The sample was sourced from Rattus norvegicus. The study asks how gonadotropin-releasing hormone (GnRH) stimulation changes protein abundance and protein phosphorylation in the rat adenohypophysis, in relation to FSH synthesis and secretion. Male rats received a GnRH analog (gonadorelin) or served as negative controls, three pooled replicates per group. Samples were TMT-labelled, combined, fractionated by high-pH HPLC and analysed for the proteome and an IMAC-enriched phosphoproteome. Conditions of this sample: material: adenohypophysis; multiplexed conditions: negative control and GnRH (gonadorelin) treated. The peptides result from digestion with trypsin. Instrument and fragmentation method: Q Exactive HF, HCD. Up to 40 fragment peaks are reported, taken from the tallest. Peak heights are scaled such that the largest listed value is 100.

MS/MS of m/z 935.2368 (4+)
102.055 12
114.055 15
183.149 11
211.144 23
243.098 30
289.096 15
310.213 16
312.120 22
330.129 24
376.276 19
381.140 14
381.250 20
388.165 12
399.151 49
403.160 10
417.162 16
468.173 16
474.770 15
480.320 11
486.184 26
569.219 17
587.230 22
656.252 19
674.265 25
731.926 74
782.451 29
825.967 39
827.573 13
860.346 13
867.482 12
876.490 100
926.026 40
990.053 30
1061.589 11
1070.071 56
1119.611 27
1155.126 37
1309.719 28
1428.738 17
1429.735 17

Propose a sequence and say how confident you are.
(+42.01)-AESSSTSWELPLVAVC(+57.02)QVTSTPNK(+229.16)QENFK(+229.16)
Confidence: 99%

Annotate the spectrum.
- y1, 376.276
- y8²⁺, 731.926
- y9²⁺, 782.451
- y10²⁺, 825.967
- y11²⁺, 876.490
- y12²⁺, 926.026
- y13²⁺, 990.053
- y14²⁺, 1070.071
- y15²⁺, 1119.611
- y16²⁺, 1155.126
- y19²⁺, 1309.719
- b1, 114.055
- b2, 243.098
- b3, 330.129
- b4, 417.162
- y11-H2O²⁺, 867.482
- b3-H2O, 312.120
- b4-H2O, 399.151
- b5-H2O, 486.184
- b6-H2O, 587.230
- b7-H2O, 674.265
- b8-H2O, 860.346
- int. LP-CO, 183.149
- int. LP, 211.144
- int. C(+57.02)Q, 289.096
- int. PLV, 310.213
- int. PLVA, 381.250
- int. VC(+57.02)Q, 388.165
- int. SWE, 403.160
- int. PLVAV, 480.320
- Imm-E, 102.055

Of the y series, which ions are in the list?
y1, y8, y9, y10, y11, y12, y13, y14, y15, y16 and y19.